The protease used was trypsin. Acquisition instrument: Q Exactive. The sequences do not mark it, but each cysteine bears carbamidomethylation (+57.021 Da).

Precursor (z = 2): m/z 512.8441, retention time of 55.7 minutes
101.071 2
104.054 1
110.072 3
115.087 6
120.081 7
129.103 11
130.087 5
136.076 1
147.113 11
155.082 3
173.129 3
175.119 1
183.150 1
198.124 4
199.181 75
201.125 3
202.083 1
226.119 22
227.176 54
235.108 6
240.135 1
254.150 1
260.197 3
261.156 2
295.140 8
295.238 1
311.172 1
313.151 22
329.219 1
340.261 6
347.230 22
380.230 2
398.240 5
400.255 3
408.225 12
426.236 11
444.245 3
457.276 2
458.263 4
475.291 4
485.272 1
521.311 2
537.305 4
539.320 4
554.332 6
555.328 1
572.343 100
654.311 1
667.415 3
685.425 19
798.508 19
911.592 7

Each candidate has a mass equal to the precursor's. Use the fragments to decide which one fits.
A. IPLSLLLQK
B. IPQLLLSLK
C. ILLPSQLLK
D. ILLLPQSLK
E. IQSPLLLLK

The answer is ILLLPQSLK, option D.

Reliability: 99%
Assignments:
572.343: y5
199.181: a2
227.176: b2
347.230: y3
313.151: int PQS
226.119: int PQ
685.425: y6
798.508: y7
129.103: y1-H2O
147.113: y1
426.236: int LPQS
295.140: int PQS-H2O
911.592: y8
554.332: y5-H2O
340.261: b3
130.087: y1-NH3
475.291: y4
458.263: y4-NH3
198.124: int PQ-CO
667.415: y6-H2O
260.197: y2
173.129: int SL-CO
201.125: int SL
457.276: y4-H2O
101.071: imm Q
329.219: y3-H2O